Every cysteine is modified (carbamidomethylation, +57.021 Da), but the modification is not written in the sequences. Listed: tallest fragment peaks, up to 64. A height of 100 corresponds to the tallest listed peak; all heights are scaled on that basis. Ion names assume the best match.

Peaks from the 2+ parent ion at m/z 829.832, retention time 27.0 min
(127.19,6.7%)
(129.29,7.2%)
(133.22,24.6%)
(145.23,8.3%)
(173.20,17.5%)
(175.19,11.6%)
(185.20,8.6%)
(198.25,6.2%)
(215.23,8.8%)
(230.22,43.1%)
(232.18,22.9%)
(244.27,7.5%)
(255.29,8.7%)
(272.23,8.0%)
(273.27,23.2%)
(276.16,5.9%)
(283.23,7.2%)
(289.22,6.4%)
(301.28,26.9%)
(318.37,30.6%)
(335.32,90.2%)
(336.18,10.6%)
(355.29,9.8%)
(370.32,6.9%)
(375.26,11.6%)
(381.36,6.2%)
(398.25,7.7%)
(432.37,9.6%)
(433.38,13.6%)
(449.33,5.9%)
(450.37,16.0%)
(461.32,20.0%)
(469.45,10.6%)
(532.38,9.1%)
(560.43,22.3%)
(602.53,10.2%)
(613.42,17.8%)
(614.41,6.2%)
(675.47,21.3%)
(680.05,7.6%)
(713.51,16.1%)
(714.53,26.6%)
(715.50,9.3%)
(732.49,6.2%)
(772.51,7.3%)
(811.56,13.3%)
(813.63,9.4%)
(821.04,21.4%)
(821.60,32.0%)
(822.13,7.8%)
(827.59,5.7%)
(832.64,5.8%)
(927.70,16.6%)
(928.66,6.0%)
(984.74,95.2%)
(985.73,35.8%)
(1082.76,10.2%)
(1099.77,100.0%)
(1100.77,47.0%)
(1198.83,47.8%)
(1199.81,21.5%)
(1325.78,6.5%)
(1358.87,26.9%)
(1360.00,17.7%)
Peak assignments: y1 +R = 175.19; y2 +C = 335.32; y3 +N[Deamidated] = 450.37; y4 +Y = 613.42; y5 +T = 714.53; y7 +VN = 927.70; y8 +G = 984.74; y9 +D = 1099.77; y10 +V = 1198.83; y11 +C = 1358.87; y11++ = 680.05; y14++ +GGA = 772.51; b2 +N[Deamidated]G = 173.20; b3 +G = 230.22; b4 +A = 301.28; b5 +C = 461.32; b6 +V = 560.43; b7 +D = 675.47; b8 +G = 732.49; y2-NH3 = 318.37; y3-H2O = 432.37; y6-NH3 = 811.56; b4-H2O = 283.23; b9-H2O = 813.63; a2 = 145.23; a4 = 273.27; a6 = 532.38; a5 or y3-NH3 = 433.38; precursor-H2O++ = 821.04; y4 isotope = 614.41; y5 isotope = 715.50; y8 isotope = 985.73; y9 isotope = 1100.77; y10 isotope = 1199.81; y11 isotope = 1360.00
Putative IDs:
1) N[Deamidated]GGACVDGVNTYN[Deamidated]CR, 95%
PTMs: deamidation on N1 and deamidation on N13
Elemental formula: C64H99N21O27S2
Share of listed intensity explained: 76%
Bonds covered: 13 of 14
Precursor neutral mass: 1657.649 Da
Residues the ladder does not order: V9-N10

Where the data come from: The study covers Homo sapiens and Mus musculus. Proteins were proteolysed with trypsin. Instrument: Orbitrap Fusion (fragmentation by HCD). Fragment tolerance: 0.5 m/z.